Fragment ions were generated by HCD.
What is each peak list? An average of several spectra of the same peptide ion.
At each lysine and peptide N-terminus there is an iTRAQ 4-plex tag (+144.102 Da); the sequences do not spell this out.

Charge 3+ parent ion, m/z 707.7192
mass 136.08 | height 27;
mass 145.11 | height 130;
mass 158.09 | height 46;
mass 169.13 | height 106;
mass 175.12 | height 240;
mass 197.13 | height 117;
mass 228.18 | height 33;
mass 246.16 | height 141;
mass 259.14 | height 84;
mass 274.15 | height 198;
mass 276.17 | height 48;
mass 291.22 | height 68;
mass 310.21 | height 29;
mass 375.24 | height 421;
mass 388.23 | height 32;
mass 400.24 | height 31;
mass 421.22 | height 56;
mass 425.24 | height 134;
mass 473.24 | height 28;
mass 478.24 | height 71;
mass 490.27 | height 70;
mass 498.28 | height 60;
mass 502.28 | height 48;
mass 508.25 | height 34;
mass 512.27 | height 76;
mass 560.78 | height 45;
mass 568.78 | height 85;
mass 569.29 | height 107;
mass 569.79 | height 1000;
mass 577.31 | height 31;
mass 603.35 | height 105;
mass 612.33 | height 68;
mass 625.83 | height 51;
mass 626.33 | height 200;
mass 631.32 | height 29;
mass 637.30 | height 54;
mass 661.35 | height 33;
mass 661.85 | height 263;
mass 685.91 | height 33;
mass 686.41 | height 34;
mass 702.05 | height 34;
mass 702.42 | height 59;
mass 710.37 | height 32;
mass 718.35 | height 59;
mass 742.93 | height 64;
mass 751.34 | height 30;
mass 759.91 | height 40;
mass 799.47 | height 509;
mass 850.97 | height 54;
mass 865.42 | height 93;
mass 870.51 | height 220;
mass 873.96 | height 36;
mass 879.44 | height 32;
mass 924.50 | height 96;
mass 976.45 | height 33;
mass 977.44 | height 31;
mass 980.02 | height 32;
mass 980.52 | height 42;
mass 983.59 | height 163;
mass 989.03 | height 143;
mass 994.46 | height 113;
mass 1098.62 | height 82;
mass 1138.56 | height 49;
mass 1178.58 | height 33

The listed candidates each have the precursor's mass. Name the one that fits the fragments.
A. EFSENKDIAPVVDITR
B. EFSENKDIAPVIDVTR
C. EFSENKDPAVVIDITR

Best fit: B
How many b and y ions match? 25 for A, 28 for B and 16 for C.

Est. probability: 0.99
Ion assignments:
m/z 175.12: y1
m/z 276.17: y2
m/z 375.24: y3
m/z 490.27: y4
m/z 603.35: y5
m/z 702.42: y6
m/z 799.47: y7
m/z 400.24: y7²⁺
m/z 870.51: y8
m/z 983.59: y9
m/z 1098.62: y10
m/z 685.91: y11²⁺
m/z 742.93: y12²⁺
m/z 850.97: y14²⁺
m/z 924.50: y15²⁺
m/z 274.15: b1
m/z 421.22: b2
m/z 508.25: b3
m/z 637.30: b4
m/z 751.34: b5
m/z 512.27: b6²⁺
m/z 1138.56: b7
m/z 569.79: b7²⁺
m/z 626.33: b8²⁺
m/z 661.85: b9²⁺
m/z 710.37: b10²⁺
m/z 759.91: b11²⁺
m/z 873.96: b13²⁺
m/z 158.09: y1-NH3
m/z 259.14: y2-NH3
m/z 473.24: y4-NH3
m/z 560.78: b7-H2O²⁺
m/z 246.16: a1
m/z 702.05: p-NH3³⁺
m/z 169.13: int. PV-CO
m/z 197.13: int. PV
m/z 310.21: int. PVI
m/z 388.23: int. KD
m/z 425.24: int. PVID
m/z 502.28: int. NKD
m/z 631.32: int. ENKD
m/z 145.11: cleaved tag
m/z 686.41: y11²⁺+i